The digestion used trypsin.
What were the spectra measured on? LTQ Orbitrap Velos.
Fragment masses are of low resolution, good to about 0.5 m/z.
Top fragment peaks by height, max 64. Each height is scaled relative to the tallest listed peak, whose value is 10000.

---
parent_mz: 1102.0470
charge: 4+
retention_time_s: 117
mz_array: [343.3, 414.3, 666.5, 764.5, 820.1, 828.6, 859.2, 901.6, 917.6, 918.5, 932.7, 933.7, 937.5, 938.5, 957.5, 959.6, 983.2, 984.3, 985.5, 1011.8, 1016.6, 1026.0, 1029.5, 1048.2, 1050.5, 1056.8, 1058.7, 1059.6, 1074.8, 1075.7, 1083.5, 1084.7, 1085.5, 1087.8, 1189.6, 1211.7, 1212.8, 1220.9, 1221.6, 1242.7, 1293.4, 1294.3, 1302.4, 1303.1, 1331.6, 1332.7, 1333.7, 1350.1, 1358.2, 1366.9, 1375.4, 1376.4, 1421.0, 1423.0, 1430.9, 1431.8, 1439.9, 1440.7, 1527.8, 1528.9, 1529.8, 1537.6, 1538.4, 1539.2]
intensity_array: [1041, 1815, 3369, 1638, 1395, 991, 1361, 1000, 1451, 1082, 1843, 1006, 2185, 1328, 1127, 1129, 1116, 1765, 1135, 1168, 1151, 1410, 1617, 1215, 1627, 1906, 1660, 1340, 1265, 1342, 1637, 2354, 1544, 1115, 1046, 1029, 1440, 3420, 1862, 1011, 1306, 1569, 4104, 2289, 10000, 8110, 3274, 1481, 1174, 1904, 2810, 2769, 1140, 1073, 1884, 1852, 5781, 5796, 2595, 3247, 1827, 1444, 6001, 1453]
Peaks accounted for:
- y3 +PVK, 343.3
- y4 +A, 414.3
- y8, 937.5
- y9 +L, 1050.5
- y12 +PAL, 1331.6
- y12++, 666.5
- y14 +PV, 1527.8
- y14++, 764.5
- y15++ +Q, 828.6
- b10, 959.6
- b11 +V, 1058.7
- b17++, 859.2
- b18++ +F, 932.7
- b19++ +T, 983.2
- b20++ +F, 1056.8
- b23++ +DNV, 1220.9
- b24++ +Y, 1302.4
- b26++ +FQ, 1439.9
- b23-H2O++, 1211.7
- b24-H2O++, 1293.4
- b25-H2O++, 1366.9
- b28-H2O++, 1528.9
- y13 or b26-H2O++, 1430.9
- y8 13C, 938.5
- b11 13C, 1059.6
- y12 13C, 1332.7
First choice: GGHPVNAVLNVTQAEQTFTFDNVYFQPVPALLC[+57.0215]EFSAPVK
ID confidence: 70%
Not ruled out: GGHPVNSVLNVTQADQTFVFDNVYFQPVPALLC[+57.0215]EFSAPVK, 20%
More than one sequence is compatible with the scan.